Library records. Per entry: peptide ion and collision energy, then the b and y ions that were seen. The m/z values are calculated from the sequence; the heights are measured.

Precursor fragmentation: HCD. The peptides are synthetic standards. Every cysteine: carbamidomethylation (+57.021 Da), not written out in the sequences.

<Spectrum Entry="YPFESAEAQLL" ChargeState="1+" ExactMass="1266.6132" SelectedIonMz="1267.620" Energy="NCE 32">
<mz_values>261.123 408.192 537.234 624.266 695.304 824.346 895.383 1023.442</mz_values>
<intensity_values>42.2 35.2 100.0 36.4 51.8 83.4 51.7 67.0</intensity_values>
<label>"b2" "b3" "b4" "b5" "b6" "b7" "b8" "b9"</label>
</Spectrum>

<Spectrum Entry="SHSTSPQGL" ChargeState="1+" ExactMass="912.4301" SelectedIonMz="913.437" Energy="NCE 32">
<mz_values>225.098 312.130 413.178 414.235 500.210 501.267 725.321 782.343 826.405</mz_values>
<intensity_values>62.5 29.7 15.7 100.0 53.7 21.2 19.2 12.7 11.6</intensity_values>
<label>"b2" "b3" "b4" "y4" "b5" "y5" "b7" "b8" "y8"</label>
</Spectrum>

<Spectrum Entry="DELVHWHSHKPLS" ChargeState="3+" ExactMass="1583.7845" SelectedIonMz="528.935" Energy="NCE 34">
<mz_values>106.050 110.071 219.134 245.077 316.187 334.690 358.161 403.219 457.229 496.259 564.789 581.341 614.323 635.310 668.373 670.865 740.378 805.432 991.511</mz_values>
<intensity_values>65.0 54.3 13.3 100.0 61.3 4.9 23.0 7.8 7.0 11.4 33.2 7.1 27.9 4.3 12.9 29.7 8.9 12.4 10.5</intensity_values>
<label>"y1" "imm H" "y2" "b2" "y3" "y6(2+)" "b3" "y7(2+)" "b4" "y8(2+)" "y9(2+)" "y5" "y10(2+)" "b10(2+)" "y6" "y11(2+)" "b12(2+)" "y7" "y8"</label>
</Spectrum>